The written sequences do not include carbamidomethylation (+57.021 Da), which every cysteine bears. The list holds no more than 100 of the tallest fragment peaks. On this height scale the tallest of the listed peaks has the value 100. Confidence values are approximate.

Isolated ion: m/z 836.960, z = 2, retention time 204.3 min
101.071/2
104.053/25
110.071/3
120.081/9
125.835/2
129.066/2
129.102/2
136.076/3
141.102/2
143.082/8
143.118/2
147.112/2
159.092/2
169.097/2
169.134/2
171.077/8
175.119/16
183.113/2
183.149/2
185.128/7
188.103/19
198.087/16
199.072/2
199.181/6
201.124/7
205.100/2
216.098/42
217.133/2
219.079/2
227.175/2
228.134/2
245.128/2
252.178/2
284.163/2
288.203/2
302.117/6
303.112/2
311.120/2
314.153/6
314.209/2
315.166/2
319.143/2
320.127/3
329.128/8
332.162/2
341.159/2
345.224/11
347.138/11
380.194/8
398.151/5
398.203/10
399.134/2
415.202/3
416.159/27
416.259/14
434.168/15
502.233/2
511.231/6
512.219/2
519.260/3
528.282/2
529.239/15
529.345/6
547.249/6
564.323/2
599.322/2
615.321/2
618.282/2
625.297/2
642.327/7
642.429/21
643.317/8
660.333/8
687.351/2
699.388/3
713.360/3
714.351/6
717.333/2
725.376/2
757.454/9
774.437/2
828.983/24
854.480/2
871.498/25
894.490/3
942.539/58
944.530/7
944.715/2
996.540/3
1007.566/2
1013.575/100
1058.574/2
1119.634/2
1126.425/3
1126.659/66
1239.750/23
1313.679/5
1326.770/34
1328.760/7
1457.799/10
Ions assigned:
y1	175.119
y2	288.203
y3	345.224
y4	416.259
y5	529.345
y6	642.429
y7	757.454
y8	871.498
y9	942.539
y10	1013.575
y11	1126.659
y12	1239.750
y13	1326.770
y14	1457.799
b2	216.098
b3	347.138
b4	434.168
b5	547.249
b6	660.333
y8-NH3	854.480
y10-NH3	996.540
b2-H2O	198.087
b2-NH3	199.072
b3-H2O	329.128
b4-H2O	416.159
b5-H2O	529.239
b6-H2O	642.327
b6-NH3	643.317
b7-H2O	713.360
b7-NH3	714.351
a2	188.103
a3	319.143
a5	519.260
internal AG-CO	101.071
internal AG	129.066
internal AA	143.082
internal SL-H2O	183.113
internal LA	185.128
internal LL-CO	199.181
internal SL	201.124
internal MS	219.079
internal LL	227.175
internal TMS-H2O	302.117
internal MSL-H2O	314.153
internal SLL	314.209
internal TMS	320.127
internal MSL	332.162
Imm-M	104.053
Match: NTMSLLAANN[Deamidated]LLAGLR 0.98
Modifications: deamidation on N10; Monoisotopic mass: 1671.8978 Da; Species: Homo sapiens; Residues whose order the peaks leave open: N1-T2

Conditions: Origin (species): Homo sapiens. Conditions of this sample: material: formalin-fixed paraffin-embedded tumor tissue; clinical group: diffuse large B-cell lymphoma; mixed: patient tumor and super-SILAC cell line standard; extract: tryptic peptides, strong anion exchange fractionation. The digest was prepared with trypsin. Dissociation method: HCD.